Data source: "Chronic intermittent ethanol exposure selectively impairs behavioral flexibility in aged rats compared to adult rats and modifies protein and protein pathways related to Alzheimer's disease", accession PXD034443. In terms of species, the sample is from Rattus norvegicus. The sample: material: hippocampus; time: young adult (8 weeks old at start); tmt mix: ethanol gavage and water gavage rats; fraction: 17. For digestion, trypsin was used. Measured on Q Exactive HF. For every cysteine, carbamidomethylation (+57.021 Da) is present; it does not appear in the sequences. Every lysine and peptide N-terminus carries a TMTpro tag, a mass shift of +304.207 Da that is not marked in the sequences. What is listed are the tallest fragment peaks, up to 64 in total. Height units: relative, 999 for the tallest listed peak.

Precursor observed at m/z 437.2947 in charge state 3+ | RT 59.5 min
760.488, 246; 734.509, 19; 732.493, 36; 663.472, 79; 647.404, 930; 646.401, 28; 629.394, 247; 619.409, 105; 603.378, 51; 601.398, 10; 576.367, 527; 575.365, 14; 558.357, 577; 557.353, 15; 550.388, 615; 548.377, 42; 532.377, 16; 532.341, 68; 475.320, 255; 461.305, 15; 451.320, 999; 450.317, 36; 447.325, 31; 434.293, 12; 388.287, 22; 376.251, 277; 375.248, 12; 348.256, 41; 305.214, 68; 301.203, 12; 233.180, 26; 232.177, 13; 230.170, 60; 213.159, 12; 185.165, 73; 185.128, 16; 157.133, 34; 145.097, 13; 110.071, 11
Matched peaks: 451.32 y1; 550.39 y2; 663.47 y3; 734.51 y4; 376.25 b1; 475.32 b2; 576.37 b3; 647.40 b4; 760.49 b5; 434.29 y1-NH3; 532.38 y2-H2O; 558.36 b3-H2O; 629.39 b4-H2O; 348.26 a1; 447.33 a2; 548.38 a3; 619.41 a4; 732.49 a5; 157.13 int AL-CO; 185.13 int AL; 185.17 int LV-CO; 213.16 int LV; 305.21 whole tag
Candidate: AVTALVK
Match confidence: confident
PTMs: only the fixed ones | Calculated monoisotopic mass: 1308.8626 Da | Mass error: -0.3 ppm | Matched intensity: 93% | Source protein: Importin 9 (Ipo9, D4A857) | Protein's organism: Rattus norvegicus | Precursor neutral mass: 1308.862 Da